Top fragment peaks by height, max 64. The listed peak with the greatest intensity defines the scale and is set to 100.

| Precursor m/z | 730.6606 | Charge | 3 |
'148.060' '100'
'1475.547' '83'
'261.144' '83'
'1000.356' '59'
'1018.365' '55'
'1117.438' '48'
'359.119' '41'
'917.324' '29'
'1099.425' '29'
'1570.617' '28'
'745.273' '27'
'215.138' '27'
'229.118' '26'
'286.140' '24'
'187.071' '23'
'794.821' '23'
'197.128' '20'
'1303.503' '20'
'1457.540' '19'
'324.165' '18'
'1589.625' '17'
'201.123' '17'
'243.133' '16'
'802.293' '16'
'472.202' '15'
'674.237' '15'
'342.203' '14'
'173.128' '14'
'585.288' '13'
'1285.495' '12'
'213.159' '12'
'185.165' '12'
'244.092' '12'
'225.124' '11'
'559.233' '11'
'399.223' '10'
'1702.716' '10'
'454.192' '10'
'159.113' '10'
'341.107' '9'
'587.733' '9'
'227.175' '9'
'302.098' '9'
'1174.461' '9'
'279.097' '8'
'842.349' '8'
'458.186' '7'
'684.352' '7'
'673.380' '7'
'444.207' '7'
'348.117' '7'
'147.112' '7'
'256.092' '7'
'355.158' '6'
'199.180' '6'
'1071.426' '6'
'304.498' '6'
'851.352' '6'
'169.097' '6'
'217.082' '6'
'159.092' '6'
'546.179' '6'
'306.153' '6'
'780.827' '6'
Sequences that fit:
* SVHC[Cysteinyl]QAGDTVGEGDLLVELE: 0.90
Share of listed intensity explained: 80%
Bond coverage: 14 of 19
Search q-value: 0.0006
Protein's organism: Homo sapiens
Neutral mass: 2188.960 Da
Peak assignments: 148.060 is y1 | 159.113 is a2 | 169.097 is b2-H2O | 173.128 is TV-CO internal | 185.165 is LV-CO internal | 187.071 is GE internal | 199.180 is LL-CO internal | 201.123 is TV internal | 213.159 is LV internal | 217.082 is DT internal | 227.175 is LL internal | 229.118 is DL internal | 243.133 is y2-H2O | 244.092 is AGD internal | 261.144 is y2 | 286.140 is VGE internal | 302.098 is EGD internal | 306.153 is b3-H2O | 324.165 is b3 | 342.203 is DLL internal | 359.119 is GEGD internal | 399.223 is GDLL internal | 546.179 is b4 | 587.733 is b11++ | 674.237 is b5 | 745.273 is b6 | 794.821 is b15++ | 802.293 is b7 | 842.349 is b16-H2O++ | 917.324 is b8 | 1000.356 is b9-H2O | 1018.365 is b9 | 1099.425 is b10-H2O | 1117.438 is b10 | 1174.461 is b11 | 1285.495 is b12-H2O | 1303.503 is b12 | 1457.540 is b14-H2O | 1475.547 is b14 | 1570.617 is b15-H2O

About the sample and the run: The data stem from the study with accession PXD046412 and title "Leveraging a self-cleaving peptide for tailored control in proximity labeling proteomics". Origin (species): Homo sapiens. The sample: material: cells; extract: streptavidin pull-down of biotinylated proteins. The peptides result from digestion with trypsin. Data acquired on Q Exactive HF. Fragment m/z values are singly charged equivalents where a charge could be assigned, and as recorded otherwise.